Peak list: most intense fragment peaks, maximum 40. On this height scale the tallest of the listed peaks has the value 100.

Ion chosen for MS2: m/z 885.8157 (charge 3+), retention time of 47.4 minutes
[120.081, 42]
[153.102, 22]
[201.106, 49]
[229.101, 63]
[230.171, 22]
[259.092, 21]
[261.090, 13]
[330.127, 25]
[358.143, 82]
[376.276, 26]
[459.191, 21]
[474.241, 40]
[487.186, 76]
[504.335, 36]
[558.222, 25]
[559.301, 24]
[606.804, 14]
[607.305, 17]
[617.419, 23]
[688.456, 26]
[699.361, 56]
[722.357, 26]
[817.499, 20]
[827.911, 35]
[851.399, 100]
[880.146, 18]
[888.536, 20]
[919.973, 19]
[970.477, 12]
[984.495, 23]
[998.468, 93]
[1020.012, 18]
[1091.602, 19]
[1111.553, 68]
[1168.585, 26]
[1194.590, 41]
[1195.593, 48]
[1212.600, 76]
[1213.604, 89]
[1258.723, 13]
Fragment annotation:
376.276  y1
504.335  y2
617.419  y3
688.456  y4
817.499  y5
888.536  y6
1258.723  y9
1091.602  y17²⁺
474.241  b2
699.361  b10²⁺
827.911  b12²⁺
919.973  b14²⁺
984.495  b15²⁺
1020.012  b16²⁺
880.146  p-NH3³⁺
230.171  intact tag
Hits:
* [+229.1629]-EDIRPEEIADQELAEAIQK[+229.1629] | high, 99%
Mods: a TMT 6/10/11-plex tag on the N-terminus and a TMT 6/10/11-plex tag on K19
Chemical formula: C109[13C]8H193N27[15N]2O40
Precursor error: +3.2 ppm
Share of listed intensity explained: 28%
Protein match: DNA damage inducible 1 homolog 2 (Ddi2, A0A8I5Y0Y2)
Protein positions: 371-389
Taxon: Rattus norvegicus
Observed mass: 2654.425 Da
Order not fixed by the main ion series: E1-D2, I3-D10, Q11-E12

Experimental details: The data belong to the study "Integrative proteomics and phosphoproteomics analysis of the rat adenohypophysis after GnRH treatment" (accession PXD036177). Organism of origin: Rattus norvegicus. Recorded for this sample: material: adenohypophysis; multiplexed conditions: negative control and GnRH (gonadorelin) treated. Digested with trypsin. MS/MS on Q Exactive HF, fragmentation by HCD.